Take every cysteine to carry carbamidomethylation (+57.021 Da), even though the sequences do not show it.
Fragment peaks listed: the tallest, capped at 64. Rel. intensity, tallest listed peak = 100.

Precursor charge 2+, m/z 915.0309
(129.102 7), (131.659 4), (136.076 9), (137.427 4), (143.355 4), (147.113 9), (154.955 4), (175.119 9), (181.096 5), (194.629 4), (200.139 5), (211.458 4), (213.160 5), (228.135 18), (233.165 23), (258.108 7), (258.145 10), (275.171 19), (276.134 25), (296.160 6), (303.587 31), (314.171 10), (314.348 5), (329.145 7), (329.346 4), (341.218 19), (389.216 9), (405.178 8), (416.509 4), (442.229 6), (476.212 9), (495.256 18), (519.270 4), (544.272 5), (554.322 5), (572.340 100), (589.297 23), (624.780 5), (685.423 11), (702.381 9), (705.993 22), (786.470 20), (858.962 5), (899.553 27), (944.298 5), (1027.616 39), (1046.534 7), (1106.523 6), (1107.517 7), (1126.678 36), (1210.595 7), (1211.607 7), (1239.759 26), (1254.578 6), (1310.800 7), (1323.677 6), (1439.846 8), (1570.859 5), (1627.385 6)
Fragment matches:
mz,ion
147.11,y1
275.17,y2
572.34,y5
685.42,y6
786.47,y7
899.55,y8
1027.62,y9
1126.68,y10
1239.76,y11
1310.80,y12
1439.85,y13
389.22,b3
589.30,b5
702.38,b6
129.10,y1-18
258.15,y2-17
233.17,a2
200.14,int. VQ-28
213.16,int. LV
228.14,int. VQ
258.11,int. QE
276.13,int. FQ
296.16,int. EAL-18
314.17,int. EAL
329.15,int. QEA
341.22,int. LVQ
405.18,int. FQE
442.23,int. QEAL
476.21,int. FQEA
Best match: IFQEALVQITLPTVQK selected as M+1
Certainty: high
Formula: C85H142N20O24 | Theoretical neutral mass: 1827.0506 Da | Share of listed intensity explained: 70% | Backbone bonds with an ion: 11 of 15 | Organism: Homo sapiens | Observed mass: 1828.047 Da (M+1 peak) | Residues whose order the peaks leave open: I1-Q3, P12-V14

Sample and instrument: Sample source (organism): Homo sapiens. Sample details: strain: primary adipose-derived stem cells; medium: StemPro E8 serum- and albumin-free medium; time: 24 h preconditioning; method: nanoUPLC C18 reversed phase, Q Exactive Plus, positive mode, label-free. The enzyme used for digestion was trypsin. Fragmentation used: HCD.